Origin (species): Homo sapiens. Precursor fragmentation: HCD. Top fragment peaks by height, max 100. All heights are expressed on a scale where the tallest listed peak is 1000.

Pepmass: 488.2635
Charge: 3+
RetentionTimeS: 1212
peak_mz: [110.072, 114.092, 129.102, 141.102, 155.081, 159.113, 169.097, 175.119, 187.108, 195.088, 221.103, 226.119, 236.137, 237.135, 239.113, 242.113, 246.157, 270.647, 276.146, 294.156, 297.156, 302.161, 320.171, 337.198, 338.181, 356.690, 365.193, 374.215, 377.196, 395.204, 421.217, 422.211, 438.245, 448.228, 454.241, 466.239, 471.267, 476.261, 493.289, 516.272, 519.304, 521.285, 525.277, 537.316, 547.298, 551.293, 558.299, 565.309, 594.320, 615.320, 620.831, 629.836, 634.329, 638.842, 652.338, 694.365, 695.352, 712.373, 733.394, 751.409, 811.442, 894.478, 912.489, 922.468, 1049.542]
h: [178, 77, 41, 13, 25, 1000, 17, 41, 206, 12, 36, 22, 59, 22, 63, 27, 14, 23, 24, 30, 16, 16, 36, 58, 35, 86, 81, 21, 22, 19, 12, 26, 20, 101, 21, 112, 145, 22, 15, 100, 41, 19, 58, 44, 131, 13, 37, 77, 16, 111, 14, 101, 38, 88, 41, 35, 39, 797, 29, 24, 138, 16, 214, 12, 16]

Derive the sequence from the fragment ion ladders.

For the precursor at m/z 488.2635 in charge state 3+, the neutral mass is 1461.769 Da.

Start at 19.018 (water plus a proton) and follow the y series from the C-terminus:
y1 175.119: +156.101 = R
y2 246.157: +71.038 = A
y3 374.215: +128.058 = Q
y4 471.267: +97.052 = P
y5 558.299: +87.032 = S
y6 615.320: +57.021 = G
y7 712.373: +97.053 = P
y8 811.442: +99.069 = V
y9 912.489: +101.047 = T
y10 1049.542: +137.053 = H
Delta mass, final y ion to intact peptide (MH+): 413.23 = an unread stretch

Take a proton (1.007) as the start and read the b series from the N-terminus:
b2 187.108: +186.101 = a gap, perhaps S + V
b? 551.293: +364.185 = an unread stretch
b? 652.338: +101.045 = T
b? 751.409: +99.071 = V

Across the two ladders, b 187.108 to the complement of y 1049.542: 227.13 = a gap, perhaps A + R, or L/I + N, or Q + V

These steps get as far as {186.101}{227.13}HTVPGSPQAR, leaving the gaps open.

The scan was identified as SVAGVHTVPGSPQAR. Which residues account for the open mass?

186.101 = SV (calculated 186.100)
227.13 = AGV (calculated 227.127)
Calculated mass 1461.769 Da; observed 1461.769 Da.

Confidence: 99%
Marked peaks: 110.072 = immonium H, 155.081 = int PG, 159.113 = a2, 169.097 = b2-H2O, 175.119 = y1, 187.108 = b2, 221.103 = int HT-H2O, 226.119 = int PQ, 236.137 = y4++, 237.135 = int VH, 239.113 = int HT, 242.113 = int PGS, 246.157 = y2, 270.647 = y5-H2O++, 294.156 = int GVH, 297.156 = b4-H2O, 320.171 = int VHT-H2O, 338.181 = int VHT, 356.690 = y7++, 365.193 = int AGVH, 374.215 = y3, 395.204 = int GVHT, 454.241 = y4-NH3, 471.267 = y4, 516.272 = y10-H2O++, 525.277 = y10++, 551.293 = b6, 558.299 = y5, 594.320 = y12-H2O++, 615.320 = y6, 629.836 = y13-H2O++, 634.329 = b7-H2O, 638.842 = y13++, 652.338 = b7, 694.365 = y7-H2O, 695.352 = y7-NH3, 712.373 = y7, 733.394 = b8-H2O, 751.409 = b8, 811.442 = y8, 894.478 = y9-H2O, 912.489 = y9, 1049.542 = y10